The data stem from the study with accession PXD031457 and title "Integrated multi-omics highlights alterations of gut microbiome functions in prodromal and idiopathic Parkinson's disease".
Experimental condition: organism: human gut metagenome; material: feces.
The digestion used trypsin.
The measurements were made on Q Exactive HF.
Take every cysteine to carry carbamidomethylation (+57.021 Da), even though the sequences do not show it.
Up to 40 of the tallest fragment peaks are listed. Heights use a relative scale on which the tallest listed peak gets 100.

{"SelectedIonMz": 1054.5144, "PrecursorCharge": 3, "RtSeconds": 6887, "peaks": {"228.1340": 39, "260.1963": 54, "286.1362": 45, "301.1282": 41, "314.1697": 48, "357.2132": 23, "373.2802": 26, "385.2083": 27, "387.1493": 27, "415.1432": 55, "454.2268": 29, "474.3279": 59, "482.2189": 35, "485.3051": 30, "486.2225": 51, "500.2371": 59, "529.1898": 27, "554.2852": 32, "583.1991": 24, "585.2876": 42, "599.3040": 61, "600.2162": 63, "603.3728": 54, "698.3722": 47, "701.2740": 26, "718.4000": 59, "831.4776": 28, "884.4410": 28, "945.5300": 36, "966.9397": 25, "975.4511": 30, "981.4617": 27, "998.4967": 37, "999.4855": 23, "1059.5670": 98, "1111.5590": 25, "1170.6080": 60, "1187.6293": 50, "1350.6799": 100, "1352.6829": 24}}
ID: IGDVDVVWNITPSDDNAYQNNLDETLLK
Reliability: confident
Mods: none
Precursor error: +0.4 ppm
Matched intensity: 79%
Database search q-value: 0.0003
Observed mass: 3160.521 Da
Order not shown by the fragments: I1-D3, P12-A17, L27-K28
Fragment ions: y2 +LK 260.1963 | y3 +L 373.2802 | y4 +T 474.3279 | y5 +E 603.3728 | y6 +D 718.4000 | y7 +L 831.4776 | y8 +N 945.5300 | y9 +N 1059.5670 | y10 +Q 1187.6293 | y11 +Y 1350.6799 | y17++ 975.4511 | b3 +IGD 286.1362 | b4 +V 385.2083 | b5 +D 500.2371 | b6 +V 599.3040 | b7 +V 698.3722 | b8 +W 884.4410 | b9 +N 998.4967 | b10 +I 1111.5590 | y10-NH3 1170.6080 | y17-NH3++ 966.9397 | b5-H2O 482.2189 | b9-NH3 981.4617 | a4 357.2132 | internal NI 228.1340 | internal WN 301.1282 | internal VDV 314.1697 | internal GDVD 387.1493 | internal PSDD 415.1432 | internal PSDDN 529.1898